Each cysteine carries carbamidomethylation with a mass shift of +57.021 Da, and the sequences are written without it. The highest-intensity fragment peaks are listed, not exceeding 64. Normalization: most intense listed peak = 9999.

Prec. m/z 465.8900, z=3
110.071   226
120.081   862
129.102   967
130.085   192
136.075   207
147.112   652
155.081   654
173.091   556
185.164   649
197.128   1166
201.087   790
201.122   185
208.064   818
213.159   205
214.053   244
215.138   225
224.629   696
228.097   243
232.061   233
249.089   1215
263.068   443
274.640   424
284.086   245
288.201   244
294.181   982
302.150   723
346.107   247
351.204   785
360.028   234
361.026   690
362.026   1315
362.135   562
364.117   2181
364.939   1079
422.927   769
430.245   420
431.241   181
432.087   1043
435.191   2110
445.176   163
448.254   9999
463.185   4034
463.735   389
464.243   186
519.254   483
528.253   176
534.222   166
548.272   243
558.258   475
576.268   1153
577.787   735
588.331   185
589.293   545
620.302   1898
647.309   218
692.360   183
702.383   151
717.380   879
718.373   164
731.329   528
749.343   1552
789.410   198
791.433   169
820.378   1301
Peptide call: TM[Oxidation]DVIAEGDPGFK
ID confidence: 0.90
Other possibilities: none in contention
Modifications: oxidation on M2 | Molecular formula: C60H94N14O22S | Error: +6.7 ppm | Intensity explained: 72% | Bond coverage: 10 of 12 | From protein: Protein FAM114A2 (FAM114A2, Q9NRY5) | Residues: 184-196 | Taxon: Homo sapiens | Measured neutral mass: 1394.648 Da | Order not shown by the fragments: T1-M2, G8-D9
Peak assignments: {"147.11": "y1", "294.18": "y2", "351.20": "y3", "448.25": "y4", "224.63": "y4²⁺", "620.30": "y6", "749.34": "y7", "820.38": "y8", "249.09": "b2", "364.12": "b3", "463.19": "b4", "576.27": "b5", "647.31": "b6", "129.10": "y1-H2O", "130.09": "y1-NH3", "430.25": "y4-H2O", "731.33": "y7-H2O", "346.11": "b3-H2O", "445.18": "b4-H2O", "558.26": "b5-H2O", "435.19": "a4", "548.27": "a5", "155.08": "internal-PG", "173.09": "internal-AE-CO", "185.16": "internal-VI-CO", "201.09": "internal-AE", "213.16": "internal-VI", "263.07": "internal-M[Oxidation]D", "302.15": "internal-PGF", "362.14": "internal-M[Oxidation]DV", "120.08": "Imm-F"}

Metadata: Sampled organism(s): Homo sapiens. Digested with trypsin. Acquired with HCD fragmentation.